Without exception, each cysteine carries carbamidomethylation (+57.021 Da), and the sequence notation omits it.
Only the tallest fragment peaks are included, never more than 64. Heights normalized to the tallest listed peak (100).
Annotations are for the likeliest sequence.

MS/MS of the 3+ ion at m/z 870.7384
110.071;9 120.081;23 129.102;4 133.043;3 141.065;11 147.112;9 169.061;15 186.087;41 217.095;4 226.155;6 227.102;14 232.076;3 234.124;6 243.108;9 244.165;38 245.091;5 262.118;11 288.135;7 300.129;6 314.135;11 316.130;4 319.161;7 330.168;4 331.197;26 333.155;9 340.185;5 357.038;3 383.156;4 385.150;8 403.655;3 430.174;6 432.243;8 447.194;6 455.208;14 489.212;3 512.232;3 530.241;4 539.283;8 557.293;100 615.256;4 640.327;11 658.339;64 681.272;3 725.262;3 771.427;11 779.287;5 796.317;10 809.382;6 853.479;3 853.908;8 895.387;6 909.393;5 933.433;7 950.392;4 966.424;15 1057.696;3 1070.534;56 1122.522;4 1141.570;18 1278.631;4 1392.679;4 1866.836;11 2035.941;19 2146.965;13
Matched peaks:
| m/z | ion |
|---|---|
| 147.112 | y1 |
| 244.165 | y2 |
| 331.197 | y3 |
| 557.293 | y5 |
| 771.427 | y7 |
| 1070.534 | y10 |
| 1141.570 | y11 |
| 1278.631 | y12 |
| 1392.679 | y13 |
| 933.433 | y17 2+ |
| 2035.941 | y19 |
| 186.087 | b2 |
| 333.155 | b3 |
| 447.194 | b4 |
| 129.102 | y1-H2O |
| 226.155 | y2-H2O |
| 539.283 | y5-H2O |
| 809.382 | y15-NH3 2+ |
| 2146.965 | y20-NH3 |
| 169.061 | b2-NH3 |
| 316.130 | b3-NH3 |
| 430.174 | b4-NH3 |
| 615.256 | b6-NH3 |
| 227.102 | int(PE) |
| 232.076 | int(CA) |
| 234.124 | int(NF-CO) |
| 243.108 | int(NQ) |
| 262.118 | int(NF) |
| 300.129 | int(NQG) |
| 314.135 | int(PES) |
| 330.168 | int(DTI) |
| 340.185 | int(IPE) |
| 110.071 | H immonium |
| 120.081 | F immonium |
| 133.043 | C(cam) immonium |
Putative peptide: ANFNQGLCAQNNHAPSDTIPESPK [probable]; alternatively ANFNQGLCAQNNHAPSDITPESPK [outside chance]
PTMs: only the fixed ones | Formula: C109H168N34O39S | Precursor neutral mass: 2609.193 Da | Order taken from the database: A1-N2, G6-L7, C8-N11, P15-D17, T18-I19, P20-E21

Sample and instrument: The proteins underwent trypsin digestion. The instrument used was Orbitrap Fusion Lumos.